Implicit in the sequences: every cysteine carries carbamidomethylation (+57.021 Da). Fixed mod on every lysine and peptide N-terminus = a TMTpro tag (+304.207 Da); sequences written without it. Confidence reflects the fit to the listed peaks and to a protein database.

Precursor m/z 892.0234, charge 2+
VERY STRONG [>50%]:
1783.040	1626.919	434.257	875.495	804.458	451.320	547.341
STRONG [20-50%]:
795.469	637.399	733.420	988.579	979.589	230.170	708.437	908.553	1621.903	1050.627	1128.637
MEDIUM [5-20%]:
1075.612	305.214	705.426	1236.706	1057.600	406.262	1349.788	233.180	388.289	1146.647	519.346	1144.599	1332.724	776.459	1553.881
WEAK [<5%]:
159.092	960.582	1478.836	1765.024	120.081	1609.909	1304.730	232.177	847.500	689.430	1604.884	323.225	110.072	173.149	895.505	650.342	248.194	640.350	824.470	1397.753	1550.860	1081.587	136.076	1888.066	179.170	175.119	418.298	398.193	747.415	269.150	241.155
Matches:
* ELWAALSAWK (firm)
Monoisotopic mass: 1782.0325 Da
Precursor mass error: -0.2 ppm
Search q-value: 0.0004
Protein match: Grancalcin isoform X1 (LOC103050436, A0A9F2NPB4)
Order not shown by the fragments: none
Fragment ions:
- 1783.040: parent
- 434.257: b1
- 875.495: b5
- 804.458: b4
- 451.320: y1
- 547.341: b2
- 795.469: y4
- 637.399: y2
- 733.420: b3
- 988.579: b6
- 979.589: y6
- 708.437: y3
- 908.553: y5
- 1050.627: y7
- 1128.637: b8-H2O
- 1075.612: b7
- 305.214: intact tag
- 705.426: a3
- 1236.706: y8
- 1057.600: b7-H2O
- 406.262: a1
- 1349.788: y9
- 1146.647: b8
- 519.346: a2
- 1332.724: b9
- 776.459: a4
- 159.092: immonium W
- 960.582: a6
- 1304.730: a9
- 847.500: a5

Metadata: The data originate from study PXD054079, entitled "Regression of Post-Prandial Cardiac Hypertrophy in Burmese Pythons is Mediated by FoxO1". Sample species: Python bivittatus. Experimental condition: material: heart ventricle tissue; mixed: pooled feeding timepoints (TMT multiplex). Cleaved with trypsin. Acquired on Q Exactive HF-X. Charge deconvolution was applied to those fragments whose charge was readable.